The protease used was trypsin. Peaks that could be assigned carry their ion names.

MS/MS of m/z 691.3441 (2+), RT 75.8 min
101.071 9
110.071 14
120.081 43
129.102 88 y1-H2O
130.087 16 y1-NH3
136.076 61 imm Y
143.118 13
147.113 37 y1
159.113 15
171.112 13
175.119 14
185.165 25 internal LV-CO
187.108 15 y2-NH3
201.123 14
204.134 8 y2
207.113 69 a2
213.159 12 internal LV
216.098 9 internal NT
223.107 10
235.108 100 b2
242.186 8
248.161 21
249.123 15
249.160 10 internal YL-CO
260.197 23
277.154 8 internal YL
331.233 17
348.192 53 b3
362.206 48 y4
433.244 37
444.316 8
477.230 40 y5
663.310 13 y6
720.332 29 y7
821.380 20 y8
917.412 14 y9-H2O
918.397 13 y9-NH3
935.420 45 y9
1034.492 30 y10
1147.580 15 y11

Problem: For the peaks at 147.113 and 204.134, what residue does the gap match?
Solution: With a residue mass of 57.021, glycine (G) matches the gap of 57.021.

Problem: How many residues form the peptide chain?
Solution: 13 residues long.

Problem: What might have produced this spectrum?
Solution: AYLVNTGWN[Deamidated]GTGK
Match confidence: confident, 99%

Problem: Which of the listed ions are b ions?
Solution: b2 and b3.

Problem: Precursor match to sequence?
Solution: We calculate m/z 691.3410, so the error is +4.5 ppm.

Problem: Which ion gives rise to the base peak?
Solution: Identity of m/z 235.108: b2 - the first 2 residues (AY), charge 1+.